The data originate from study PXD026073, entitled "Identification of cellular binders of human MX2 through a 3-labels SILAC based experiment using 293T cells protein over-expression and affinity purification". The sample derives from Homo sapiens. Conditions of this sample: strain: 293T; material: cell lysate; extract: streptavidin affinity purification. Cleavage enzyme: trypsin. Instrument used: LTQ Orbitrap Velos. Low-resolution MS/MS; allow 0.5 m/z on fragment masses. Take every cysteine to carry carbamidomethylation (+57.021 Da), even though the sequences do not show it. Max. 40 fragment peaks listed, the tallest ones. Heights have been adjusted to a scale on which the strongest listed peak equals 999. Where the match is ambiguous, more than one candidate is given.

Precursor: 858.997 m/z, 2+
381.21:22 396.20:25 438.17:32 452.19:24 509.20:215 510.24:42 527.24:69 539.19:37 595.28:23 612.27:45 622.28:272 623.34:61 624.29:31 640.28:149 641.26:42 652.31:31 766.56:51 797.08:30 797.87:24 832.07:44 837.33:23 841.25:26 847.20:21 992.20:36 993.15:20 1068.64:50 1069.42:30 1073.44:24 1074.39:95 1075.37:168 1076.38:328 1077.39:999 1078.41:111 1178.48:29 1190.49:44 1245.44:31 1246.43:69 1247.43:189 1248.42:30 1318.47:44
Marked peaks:
  539.19 y4
  652.31 y5 +I
  1077.39 y9
  1190.49 y10 +I
  1247.43 y11 +G
  1318.47 y12 +A
  527.24 b6
  640.28 b7 +I
  1178.48 b12
  381.21 b4-H2O
  452.19 b5-H2O
  509.20 b6-H2O
  622.28 b7-H2O
  847.20 b9-H2O
  612.27 a7
  837.33 a9
  510.24 b6-H2O 13C
  623.34 b7-H2O 13C
  641.26 b7 13C
  1078.41 y9 13C
  1248.42 y11 13C
Leading candidate: AITIAGIPQSIIECVK[Label:2H(4)]
Certainty: 90%
PTMs: a SILAC label on K16
Molecular formula: C76H129[2H]4N19O23S
Matched intensity: 69%
Bond coverage: 6 of 15
Source protein: Poly(rC)-binding protein 2 (PCBP2, Q15366)
Location: 145-160
Taxon: Homo sapiens